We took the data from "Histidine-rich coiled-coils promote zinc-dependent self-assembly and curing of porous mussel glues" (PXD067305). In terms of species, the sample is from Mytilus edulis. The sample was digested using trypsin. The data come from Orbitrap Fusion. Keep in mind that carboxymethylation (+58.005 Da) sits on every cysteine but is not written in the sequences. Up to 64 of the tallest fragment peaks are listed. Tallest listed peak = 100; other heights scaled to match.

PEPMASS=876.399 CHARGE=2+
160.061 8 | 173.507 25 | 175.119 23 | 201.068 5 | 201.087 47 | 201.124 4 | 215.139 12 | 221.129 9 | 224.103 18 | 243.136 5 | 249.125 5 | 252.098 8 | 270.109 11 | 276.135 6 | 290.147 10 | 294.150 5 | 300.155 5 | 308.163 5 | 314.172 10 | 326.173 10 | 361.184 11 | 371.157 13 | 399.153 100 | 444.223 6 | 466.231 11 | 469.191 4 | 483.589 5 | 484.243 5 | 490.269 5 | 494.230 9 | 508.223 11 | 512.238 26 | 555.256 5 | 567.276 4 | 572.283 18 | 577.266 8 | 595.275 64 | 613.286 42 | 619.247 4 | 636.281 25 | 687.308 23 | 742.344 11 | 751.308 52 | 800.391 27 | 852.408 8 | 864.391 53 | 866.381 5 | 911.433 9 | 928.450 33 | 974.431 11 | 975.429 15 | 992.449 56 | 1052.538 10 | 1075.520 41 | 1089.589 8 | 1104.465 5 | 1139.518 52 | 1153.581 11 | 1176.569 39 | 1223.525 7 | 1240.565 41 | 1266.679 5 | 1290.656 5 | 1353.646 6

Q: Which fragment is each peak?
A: 175.119 = y1 | 201.087 = AE internal | 215.139 = LT internal | 221.129 = TF-CO internal | 243.136 = EL internal | 249.125 = TF internal | 252.098 = b3-H2O | 270.109 = b3 | 276.135 = FQ internal | 290.147 = y2 | 314.172 = AEL internal | 361.184 = y3 | 371.157 = a4 | 399.153 = b4 | 444.223 = y4-CH4SO | 484.243 = a5 | 490.269 = LTFQ internal | 494.230 = b5-H2O | 508.223 = y4 | 512.238 = b5 | 572.283 = y5-CH4SO | 595.275 = b6-H2O | 613.286 = b6 | 619.247 = y5-NH3 | 636.281 = y5 | 687.308 = y6-CH4SO | 742.344 = b7-H2O | 751.308 = y6 | 800.391 = y7-CH4SO | 864.391 = y7 | 928.450 = y8-CH4SO | 974.431 = y8-H2O | 975.429 = y8-NH3 | 992.449 = y8 | 1075.520 = y9-CH4SO | 1139.518 = y9 | 1176.569 = y10-CH4SO | 1240.565 = y10 | 1353.646 = y11

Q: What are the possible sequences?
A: [Gln->pyro-Glu]-QSAELTFQLDQM[Oxidation]ADR
Match confidence: 0.99

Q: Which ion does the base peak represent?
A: Ion b4 is the peak at m/z 399.153: the first 4 residues (QSAE), charge 1+.